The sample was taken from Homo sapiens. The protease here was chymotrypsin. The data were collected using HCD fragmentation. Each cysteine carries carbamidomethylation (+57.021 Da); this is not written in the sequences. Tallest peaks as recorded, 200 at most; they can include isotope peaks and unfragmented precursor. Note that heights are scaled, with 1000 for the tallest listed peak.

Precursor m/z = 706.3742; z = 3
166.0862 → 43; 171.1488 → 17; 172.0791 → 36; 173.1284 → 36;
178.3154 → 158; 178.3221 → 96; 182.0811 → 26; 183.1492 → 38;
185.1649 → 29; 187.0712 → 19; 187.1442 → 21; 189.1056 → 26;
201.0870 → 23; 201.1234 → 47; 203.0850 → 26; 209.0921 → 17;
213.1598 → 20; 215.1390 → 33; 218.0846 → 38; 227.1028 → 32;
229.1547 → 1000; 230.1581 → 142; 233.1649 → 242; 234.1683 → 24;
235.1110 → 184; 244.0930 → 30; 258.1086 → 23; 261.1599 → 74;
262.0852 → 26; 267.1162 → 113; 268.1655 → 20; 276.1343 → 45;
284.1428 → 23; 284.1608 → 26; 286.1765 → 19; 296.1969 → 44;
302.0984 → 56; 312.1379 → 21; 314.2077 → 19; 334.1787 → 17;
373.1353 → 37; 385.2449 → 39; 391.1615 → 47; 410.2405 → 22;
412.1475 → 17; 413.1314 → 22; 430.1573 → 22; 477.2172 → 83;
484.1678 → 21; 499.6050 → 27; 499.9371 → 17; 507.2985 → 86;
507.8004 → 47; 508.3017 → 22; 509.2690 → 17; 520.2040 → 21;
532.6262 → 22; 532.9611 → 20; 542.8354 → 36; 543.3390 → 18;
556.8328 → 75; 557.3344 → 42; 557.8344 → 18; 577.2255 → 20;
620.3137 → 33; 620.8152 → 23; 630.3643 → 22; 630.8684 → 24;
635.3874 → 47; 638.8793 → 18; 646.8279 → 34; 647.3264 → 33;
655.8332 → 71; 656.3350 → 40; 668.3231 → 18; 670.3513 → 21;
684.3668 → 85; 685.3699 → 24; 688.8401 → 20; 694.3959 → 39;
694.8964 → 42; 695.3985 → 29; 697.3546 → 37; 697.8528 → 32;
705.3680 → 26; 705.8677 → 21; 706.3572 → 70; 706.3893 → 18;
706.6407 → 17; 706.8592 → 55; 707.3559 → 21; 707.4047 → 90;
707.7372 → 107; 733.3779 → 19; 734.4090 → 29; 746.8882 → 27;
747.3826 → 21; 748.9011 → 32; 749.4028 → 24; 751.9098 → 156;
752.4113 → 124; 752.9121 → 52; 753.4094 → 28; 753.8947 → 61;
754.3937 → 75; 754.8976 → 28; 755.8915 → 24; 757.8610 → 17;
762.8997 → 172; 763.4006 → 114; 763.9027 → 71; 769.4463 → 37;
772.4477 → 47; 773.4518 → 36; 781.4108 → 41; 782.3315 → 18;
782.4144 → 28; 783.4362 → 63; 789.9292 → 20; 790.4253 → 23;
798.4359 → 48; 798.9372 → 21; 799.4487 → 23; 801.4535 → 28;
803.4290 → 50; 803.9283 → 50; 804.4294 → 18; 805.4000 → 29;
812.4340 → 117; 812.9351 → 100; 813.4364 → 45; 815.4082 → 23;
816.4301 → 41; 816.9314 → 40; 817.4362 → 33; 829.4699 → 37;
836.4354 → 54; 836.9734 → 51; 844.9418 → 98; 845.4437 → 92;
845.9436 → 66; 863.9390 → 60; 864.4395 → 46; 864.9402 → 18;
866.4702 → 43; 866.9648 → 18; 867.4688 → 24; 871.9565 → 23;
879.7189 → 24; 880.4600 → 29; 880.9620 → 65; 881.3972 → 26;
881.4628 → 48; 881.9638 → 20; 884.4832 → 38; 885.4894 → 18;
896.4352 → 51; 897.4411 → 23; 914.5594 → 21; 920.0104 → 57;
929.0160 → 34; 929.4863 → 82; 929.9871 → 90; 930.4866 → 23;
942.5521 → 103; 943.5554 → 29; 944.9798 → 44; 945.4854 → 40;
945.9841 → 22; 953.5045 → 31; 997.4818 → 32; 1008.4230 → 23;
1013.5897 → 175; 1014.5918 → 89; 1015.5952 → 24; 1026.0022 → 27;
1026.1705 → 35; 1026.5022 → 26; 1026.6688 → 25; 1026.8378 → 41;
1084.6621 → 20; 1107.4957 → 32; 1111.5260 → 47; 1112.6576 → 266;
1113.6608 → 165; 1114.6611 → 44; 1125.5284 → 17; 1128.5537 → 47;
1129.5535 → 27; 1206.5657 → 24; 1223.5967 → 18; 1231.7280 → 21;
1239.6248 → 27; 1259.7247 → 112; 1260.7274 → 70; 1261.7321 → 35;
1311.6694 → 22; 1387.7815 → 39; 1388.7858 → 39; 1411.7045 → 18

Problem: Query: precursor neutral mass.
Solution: 2116.101 Da, the result of (m/z minus 1.00728) times 3.

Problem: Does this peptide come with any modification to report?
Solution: No.

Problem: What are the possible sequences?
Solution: VTIALHHGLAVFQDEGAEPL
Confidence: 0.99

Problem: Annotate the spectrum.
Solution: a2 at 173.1284 | internal EG at 187.0712 | internal TI-28 at 187.1442 | internal AE at 201.0870 | b2 at 201.1234 | internal EP-18 at 209.0921 | internal TI at 215.1390 | internal EP at 227.1028 | y2 at 229.1547 | y2 iso1 at 230.1581 | internal QD at 244.0930 | internal EGA at 258.1086 | internal TIA-18 at 268.1655 | internal FQ at 276.1343 | internal TIA at 286.1765 | b3-18 at 296.1969 | internal DEG at 302.0984 | b3 at 314.2077 | internal QDE at 373.1353 | b4 at 385.2449 | internal FQD at 391.1615 | internal QDEG at 430.1573 | b10^2+ at 507.2985 | b10^2+ iso1 at 507.8004 | b10^2+ iso2 at 508.3017 | internal FQDE at 520.2040 | b11^2+ at 556.8328 | b11^2+ iso1 at 557.3344 | b11^2+ iso2 at 557.8344 | b12^2+ at 630.3643 | b12^2+ iso1 at 630.8684 | b6 at 635.3874 | b13^2+ at 694.3959 | b13^2+ iso1 at 694.8964 | b13^2+ iso2 at 695.3985 | b14^2+ at 751.9098 | b14^2+ iso1 at 752.4113 | b14^2+ iso2 at 752.9121 | b14^2+ iso3 at 753.4094 | b7 at 772.4477 | b7 iso1 at 773.4518 | b15^2+ at 816.4301 | b15^2+ iso1 at 816.9314 | b15^2+ iso2 at 817.4362 | b8 at 829.4699 | b16-17^2+ at 836.4354 | b16^2+ at 844.9418 | b16^2+ iso1 at 845.4437 | b16^2+ iso2 at 845.9436 | b17^2+ at 880.4600 | a9 at 914.5594 | b9 at 942.5521 | b9 iso1 at 943.5554 | b18^2+ at 944.9798 | b18^2+ iso1 at 945.4854 | b18^2+ iso2 at 945.9841 | b10 at 1013.5897 | b10 iso1 at 1014.5918 | b10 iso2 at 1015.5952 | a11 at 1084.6621 | b11 at 1112.6576 | b11 iso1 at 1113.6608 | b11 iso2 at 1114.6611 | a12 at 1231.7280 | b12 at 1259.7247 | b12 iso1 at 1260.7274 | b12 iso2 at 1261.7321 | b13 at 1387.7815 | b13 iso1 at 1388.7858

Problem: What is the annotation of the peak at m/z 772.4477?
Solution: The peak at m/z 772.4477 is the ion b7, which here means the first 7 residues (VTIALHH), charge 1+.